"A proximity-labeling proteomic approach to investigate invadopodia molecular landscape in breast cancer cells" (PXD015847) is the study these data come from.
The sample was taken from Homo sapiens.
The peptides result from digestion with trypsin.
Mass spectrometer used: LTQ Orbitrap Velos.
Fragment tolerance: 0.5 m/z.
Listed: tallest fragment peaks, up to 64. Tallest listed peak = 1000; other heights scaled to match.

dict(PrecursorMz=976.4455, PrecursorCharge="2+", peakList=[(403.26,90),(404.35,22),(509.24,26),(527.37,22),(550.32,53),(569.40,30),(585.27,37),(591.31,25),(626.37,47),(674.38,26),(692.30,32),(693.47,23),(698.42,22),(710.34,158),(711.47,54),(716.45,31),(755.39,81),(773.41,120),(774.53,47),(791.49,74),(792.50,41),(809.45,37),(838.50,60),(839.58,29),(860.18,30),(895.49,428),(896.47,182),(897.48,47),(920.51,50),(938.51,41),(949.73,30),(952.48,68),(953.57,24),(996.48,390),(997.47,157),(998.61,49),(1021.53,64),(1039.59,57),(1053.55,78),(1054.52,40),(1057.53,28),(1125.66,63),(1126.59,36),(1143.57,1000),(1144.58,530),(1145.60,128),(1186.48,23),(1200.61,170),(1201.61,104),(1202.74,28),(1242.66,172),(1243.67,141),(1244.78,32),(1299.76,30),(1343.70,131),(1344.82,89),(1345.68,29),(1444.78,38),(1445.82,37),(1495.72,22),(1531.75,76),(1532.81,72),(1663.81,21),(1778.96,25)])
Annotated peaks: y3 403.26, y3 iso1 404.35, y4 550.32, b5-18 591.31, b6 or y5 710.34, b7-18 791.49, b7-18 iso1 792.50, b7 809.45, y6 838.50, y6 iso1 839.58, y7 895.49, y7 iso1 896.47, b8-18 938.51, y8 996.48, y8 iso1 997.47, b9-18 1039.59, b9 1057.53, y9-18 1125.66, y9 1143.57, y9 iso1 1144.58, y10 1242.66, y10 iso1 1243.67, y11 1343.70, y11 iso1 1344.82, y12 1444.78, y12 iso1 1445.82
Best candidate: FSE(+57.02)STTVFTGQC(+57.02)FIDR
Match probability: 50%
Alternative assignments: (+57.02)-FSESTTVFTGQC(+57.02)FIDR - 20%
Neutral mass: 1950.876 Da